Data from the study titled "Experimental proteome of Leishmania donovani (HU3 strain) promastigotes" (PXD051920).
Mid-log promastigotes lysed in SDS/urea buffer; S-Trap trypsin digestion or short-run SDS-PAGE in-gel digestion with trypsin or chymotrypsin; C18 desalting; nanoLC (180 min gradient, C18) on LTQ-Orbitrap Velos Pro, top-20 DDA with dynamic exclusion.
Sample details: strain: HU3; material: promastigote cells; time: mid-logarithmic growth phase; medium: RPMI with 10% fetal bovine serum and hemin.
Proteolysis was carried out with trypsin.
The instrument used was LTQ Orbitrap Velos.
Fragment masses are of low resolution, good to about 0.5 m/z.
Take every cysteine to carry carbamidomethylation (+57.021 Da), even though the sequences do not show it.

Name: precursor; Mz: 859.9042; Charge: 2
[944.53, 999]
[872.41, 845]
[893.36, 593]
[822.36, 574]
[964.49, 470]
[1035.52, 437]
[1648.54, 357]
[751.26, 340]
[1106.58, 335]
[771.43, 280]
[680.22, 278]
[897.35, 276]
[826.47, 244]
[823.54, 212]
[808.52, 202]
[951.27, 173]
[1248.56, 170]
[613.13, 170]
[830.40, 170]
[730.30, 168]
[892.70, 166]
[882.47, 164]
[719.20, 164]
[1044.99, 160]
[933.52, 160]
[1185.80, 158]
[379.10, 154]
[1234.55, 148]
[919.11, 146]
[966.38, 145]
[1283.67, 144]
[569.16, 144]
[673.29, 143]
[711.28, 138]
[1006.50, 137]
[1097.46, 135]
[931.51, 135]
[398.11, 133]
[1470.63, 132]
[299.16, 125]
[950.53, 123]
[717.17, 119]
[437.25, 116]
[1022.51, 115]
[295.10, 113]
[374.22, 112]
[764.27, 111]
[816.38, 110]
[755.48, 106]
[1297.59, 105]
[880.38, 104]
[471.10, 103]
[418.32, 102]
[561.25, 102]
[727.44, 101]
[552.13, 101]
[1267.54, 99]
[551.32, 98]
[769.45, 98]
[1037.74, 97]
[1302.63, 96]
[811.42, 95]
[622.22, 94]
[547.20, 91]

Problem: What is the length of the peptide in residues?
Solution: 18 residues in total.

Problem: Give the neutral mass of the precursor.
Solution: Using (m/z − 1.00728) × 2, the mass is 1717.794 Da.

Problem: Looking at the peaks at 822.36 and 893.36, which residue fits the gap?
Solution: A gap of 71.00 fits alanine (A), residue mass 71.04.

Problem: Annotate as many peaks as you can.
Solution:
- b4-H2O, 295.10
- y3, 437.25
- y4, 551.32
- b7, 613.13
- y5, 680.22
- y6, 751.26
- b9, 755.48
- b10-H2O, 808.52
- y7, 822.36
- y7+i, 823.54
- b10, 826.47
- b11-NH3, 880.38
- y8, 893.36
- b11, 897.35
- b12-H2O, 950.53
- y9, 964.49
- b13-NH3, 1022.51
- y10, 1035.52
- y11, 1106.58

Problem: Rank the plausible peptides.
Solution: VAAADNAAAAAAAENMMR
Posterior probability: 0.99

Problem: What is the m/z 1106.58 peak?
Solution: mz=1106.58; ion=y11; description=the last 11 residues (AAAAAAENMMR), charge 1+

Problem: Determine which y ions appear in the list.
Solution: y3, y4, y5, y6, y7, y8, y9, y10 and y11.

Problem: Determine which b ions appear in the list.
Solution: b7, b9, b10 and b11.

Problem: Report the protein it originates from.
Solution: Intraflagellar_transport_protein_52_putative/Gene DB:LmjF.19.0320 (LDHU3_19.0370, A0A6J8FDI2), residues 540 to 557 (not unique: other genes encoding it, 2).